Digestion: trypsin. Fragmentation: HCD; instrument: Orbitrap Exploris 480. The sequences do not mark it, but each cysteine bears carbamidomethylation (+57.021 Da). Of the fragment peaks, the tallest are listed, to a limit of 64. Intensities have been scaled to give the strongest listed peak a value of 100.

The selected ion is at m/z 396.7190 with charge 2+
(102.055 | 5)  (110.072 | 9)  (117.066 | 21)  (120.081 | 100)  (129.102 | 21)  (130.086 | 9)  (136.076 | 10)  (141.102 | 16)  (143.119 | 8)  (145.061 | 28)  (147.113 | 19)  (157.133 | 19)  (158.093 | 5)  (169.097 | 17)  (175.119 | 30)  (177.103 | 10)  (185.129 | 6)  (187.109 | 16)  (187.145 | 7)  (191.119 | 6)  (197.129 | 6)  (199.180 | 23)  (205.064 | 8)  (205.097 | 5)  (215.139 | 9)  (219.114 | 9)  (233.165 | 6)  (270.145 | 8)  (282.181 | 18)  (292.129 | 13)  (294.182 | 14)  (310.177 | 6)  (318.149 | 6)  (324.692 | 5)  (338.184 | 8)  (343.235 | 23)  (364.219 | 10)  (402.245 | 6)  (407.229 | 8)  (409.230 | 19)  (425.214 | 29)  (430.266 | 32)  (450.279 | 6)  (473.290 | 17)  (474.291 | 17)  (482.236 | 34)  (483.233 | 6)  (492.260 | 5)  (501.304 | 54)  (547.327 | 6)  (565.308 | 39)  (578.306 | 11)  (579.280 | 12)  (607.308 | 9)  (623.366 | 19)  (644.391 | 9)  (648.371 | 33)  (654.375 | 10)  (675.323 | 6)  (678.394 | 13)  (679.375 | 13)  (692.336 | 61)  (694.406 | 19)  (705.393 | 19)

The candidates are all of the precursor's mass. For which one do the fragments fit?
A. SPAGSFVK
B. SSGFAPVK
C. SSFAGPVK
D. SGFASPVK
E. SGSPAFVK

D, which is SGFASPVK.

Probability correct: 90%
Interpreted peaks:
120.081	immonium F
501.304	y5
648.371	y6
430.266	y4
145.061	b2
343.235	y3
129.102	y1-18
117.066	a2
705.393	y7
147.113	y1
292.129	b3
130.086	y1-17
324.692	y6^2+